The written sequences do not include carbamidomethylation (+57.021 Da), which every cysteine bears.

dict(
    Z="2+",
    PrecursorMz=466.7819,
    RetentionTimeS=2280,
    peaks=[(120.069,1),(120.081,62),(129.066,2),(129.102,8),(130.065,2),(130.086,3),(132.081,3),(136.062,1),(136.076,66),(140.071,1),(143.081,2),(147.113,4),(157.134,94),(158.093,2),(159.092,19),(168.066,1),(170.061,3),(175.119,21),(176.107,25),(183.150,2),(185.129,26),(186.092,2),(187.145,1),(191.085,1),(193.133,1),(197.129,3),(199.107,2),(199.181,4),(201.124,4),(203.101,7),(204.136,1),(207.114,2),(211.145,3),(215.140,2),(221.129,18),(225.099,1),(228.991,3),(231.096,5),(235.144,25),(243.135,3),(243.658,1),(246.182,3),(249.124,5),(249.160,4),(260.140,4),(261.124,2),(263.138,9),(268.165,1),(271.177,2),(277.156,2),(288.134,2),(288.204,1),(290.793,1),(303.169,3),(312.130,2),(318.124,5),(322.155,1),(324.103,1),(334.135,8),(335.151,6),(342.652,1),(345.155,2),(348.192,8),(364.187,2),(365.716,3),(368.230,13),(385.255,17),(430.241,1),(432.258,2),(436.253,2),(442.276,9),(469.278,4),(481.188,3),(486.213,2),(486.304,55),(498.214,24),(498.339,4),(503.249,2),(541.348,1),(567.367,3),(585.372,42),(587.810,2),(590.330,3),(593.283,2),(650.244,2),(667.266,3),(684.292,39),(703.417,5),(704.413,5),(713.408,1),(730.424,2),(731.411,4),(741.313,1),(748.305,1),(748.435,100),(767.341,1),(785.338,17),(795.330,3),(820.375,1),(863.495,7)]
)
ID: AIYVTPLR
Estimated confidence: near certain, 99%
Mods: none
Chemical formula: C44H73N11O11
Error: +0.2 ppm
Share of listed intensity explained: 57%
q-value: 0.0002
Assignments: 136.076: immonium Y | 157.134: a2 | 158.093: y1-NH3 | 175.119: y1 | 183.150: internal-PL-CO | 185.129: b2 | 199.107: internal-TP | 201.124: internal-VT | 211.145: internal-PL | 235.144: y4-NH3^2 | 243.658: y4^2 | 249.160: internal-IY-CO | 263.138: internal-YV | 271.177: y2-NH3 | 277.156: internal-IY | 288.204: y2 | 348.192: b3 | 364.187: internal-YVT | 365.716: y6-H2O^2 | 368.230: y3-NH3 | 385.255: y3 | 469.278: y4-NH3 | 486.304: y4 | 567.367: y5-H2O | 585.372: y5 | 730.424: y6-H2O | 731.411: y6-NH3 | 748.435: y6

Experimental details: Sample details: organism: Metallosphaera javensis; material: whole cells; treatment: none (host monoculture). Protein cleavage by trypsin. For these measurements the instrument was Orbitrap Exploris 480 and fragmentation was done by HCD.